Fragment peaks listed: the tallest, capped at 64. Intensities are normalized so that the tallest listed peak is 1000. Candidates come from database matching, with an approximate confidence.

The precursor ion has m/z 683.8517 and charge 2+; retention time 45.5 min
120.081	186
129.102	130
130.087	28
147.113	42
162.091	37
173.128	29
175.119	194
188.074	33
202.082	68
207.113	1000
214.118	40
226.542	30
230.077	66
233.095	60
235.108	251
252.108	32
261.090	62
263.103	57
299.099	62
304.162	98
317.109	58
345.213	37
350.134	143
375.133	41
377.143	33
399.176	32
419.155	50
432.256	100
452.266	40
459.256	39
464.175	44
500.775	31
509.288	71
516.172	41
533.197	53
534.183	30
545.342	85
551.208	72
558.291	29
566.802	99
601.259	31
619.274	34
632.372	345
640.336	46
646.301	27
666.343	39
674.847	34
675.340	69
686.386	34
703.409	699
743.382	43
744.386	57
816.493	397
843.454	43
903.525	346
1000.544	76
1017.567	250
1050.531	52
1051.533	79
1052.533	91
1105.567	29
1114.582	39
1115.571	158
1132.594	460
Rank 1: SFDNSLASLKER
ID confidence: 99%
Other contenders: none close
Calculated mass: 1365.6888 Da; Precursor error: +0.0 ppm; Share of listed intensity explained: 82%; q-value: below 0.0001; Observed mass: 1365.689 Da; Order taken from the database: none
Labelled peaks: y1 +R 175.119, y2 +E 304.162, y3 +K 432.256, y4 +L 545.342, y5 +S 632.372, y6 +A 703.409, y7 +L 816.493, y8 +S 903.525, y8^2+ 452.266, y9 +N 1017.567, y9^2+ 509.288, y10 +D 1132.594, y10^2+ 566.802, y11^2+ +F 640.336, b2 +SF 235.108, b3 +D 350.134, b4 +N 464.175, b5 +S 551.208, y6-NH3 686.386, y9-NH3 1000.544, y9-NH3^2+ 500.775, y10-H2O 1114.582, y10-NH3 1115.571, y10-NH3^2+ 558.291, b5-H2O 533.197, b5-NH3 534.183, a2 207.113, parent-H2O^2+ 674.847, parent-NH3^2+ 675.340, internal NS 202.082, internal DN 230.077, internal FD 263.103, internal DNS-H2O 299.099, internal DNS 317.109, internal FDN 377.143, imm(F) 120.081

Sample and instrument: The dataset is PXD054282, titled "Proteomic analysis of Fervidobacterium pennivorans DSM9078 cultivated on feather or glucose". Taxonomy: Fervidobacterium pennivorans DSM 9078. The proteins underwent trypsin digestion. The data come from Orbitrap Exploris 480.